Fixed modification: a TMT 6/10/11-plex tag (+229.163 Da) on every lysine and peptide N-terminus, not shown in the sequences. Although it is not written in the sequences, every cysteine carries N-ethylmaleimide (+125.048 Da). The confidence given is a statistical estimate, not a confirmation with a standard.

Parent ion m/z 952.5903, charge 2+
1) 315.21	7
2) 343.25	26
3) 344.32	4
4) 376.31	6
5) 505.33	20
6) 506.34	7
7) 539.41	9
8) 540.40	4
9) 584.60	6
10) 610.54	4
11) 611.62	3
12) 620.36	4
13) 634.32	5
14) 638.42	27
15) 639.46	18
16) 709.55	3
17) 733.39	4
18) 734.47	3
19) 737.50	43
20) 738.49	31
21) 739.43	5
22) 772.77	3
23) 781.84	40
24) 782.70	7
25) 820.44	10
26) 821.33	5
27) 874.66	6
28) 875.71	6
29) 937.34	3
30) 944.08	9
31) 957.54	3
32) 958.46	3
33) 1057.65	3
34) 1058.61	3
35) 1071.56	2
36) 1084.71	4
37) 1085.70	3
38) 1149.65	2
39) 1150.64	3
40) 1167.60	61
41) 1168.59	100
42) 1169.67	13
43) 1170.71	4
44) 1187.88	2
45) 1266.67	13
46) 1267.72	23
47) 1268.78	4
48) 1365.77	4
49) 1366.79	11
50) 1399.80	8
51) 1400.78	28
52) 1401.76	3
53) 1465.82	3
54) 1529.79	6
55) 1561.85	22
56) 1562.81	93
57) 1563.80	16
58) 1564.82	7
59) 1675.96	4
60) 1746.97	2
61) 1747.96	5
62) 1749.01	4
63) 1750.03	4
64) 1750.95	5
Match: LPVVVPLHSLDEK - 99%
Mods: only the fixed ones
Monoisotopic mass: 1903.1548 Da
Error: +5.9 ppm
Bond coverage: 9 of 12
Taxon: Mus musculus
Observed mass: 1903.166 Da
Order not shown by the fragments: P2-V3, P6-L7, L10-D11
Identified fragments:
1) 315.21	7 (a1+)
2) 343.25	26 (b1+)
3) 344.32	4 (?)
4) 376.31	6 (y1+)
5) 505.33	20 (y2+)
6) 506.34	7 (y2+ 13C)
7) 539.41	9 (b3+)
8) 540.40	4 (b3+ 13C)
9) 584.60	6 (?)
10) 610.54	4 (a4+)
11) 611.62	3 (?)
12) 620.36	4 (?)
13) 634.32	5 (?)
14) 638.42	27 (b4+)
15) 639.46	18 (?)
16) 709.55	3 (a5+)
17) 733.39	4 (y4+)
18) 734.47	3 (y4+ 13C)
19) 737.50	43 (b5+)
20) 738.49	31 (?)
21) 739.43	5 (?)
22) 772.77	3 (?)
23) 781.84	40 (y12++)
24) 782.70	7 (?)
25) 820.44	10 (y5+)
26) 821.33	5 (y5+ 13C)
27) 874.66	6 (?)
28) 875.71	6 (?)
29) 937.34	3 (?)
30) 944.08	9 (?)
31) 957.54	3 (y6+)
32) 958.46	3 (?)
33) 1057.65	3 (?)
34) 1058.61	3 (?)
35) 1071.56	2 (?)
36) 1084.71	4 (b8+)
37) 1085.70	3 (b8+ 13C)
38) 1149.65	2 (y8-H2O+)
39) 1150.64	3 (y8-NH3+)
40) 1167.60	61 (y8+)
41) 1168.59	100 (?)
42) 1169.67	13 (?)
43) 1170.71	4 (?)
44) 1187.88	2 (?)
45) 1266.67	13 (y9+)
46) 1267.72	23 (?)
47) 1268.78	4 (?)
48) 1365.77	4 (y10+)
49) 1366.79	11 (?)
50) 1399.80	8 (b11+)
51) 1400.78	28 (?)
52) 1401.76	3 (?)
53) 1465.82	3 (?)
54) 1529.79	6 (?)
55) 1561.85	22 (y12+)
56) 1562.81	93 (?)
57) 1563.80	16 (?)
58) 1564.82	7 (?)
59) 1675.96	4 (?)
60) 1746.97	2 (?)
61) 1747.96	5 (?)
62) 1749.01	4 (?)
63) 1750.03	4 (?)
64) 1750.95	5 (?)

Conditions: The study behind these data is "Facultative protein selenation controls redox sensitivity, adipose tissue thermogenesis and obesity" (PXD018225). Material from Mus musculus was analysed. Cleaved with trypsin. Instrument and fragmentation method: LTQ Orbitrap Velos, CID. Fragment m/z values are accurate only to about 0.5.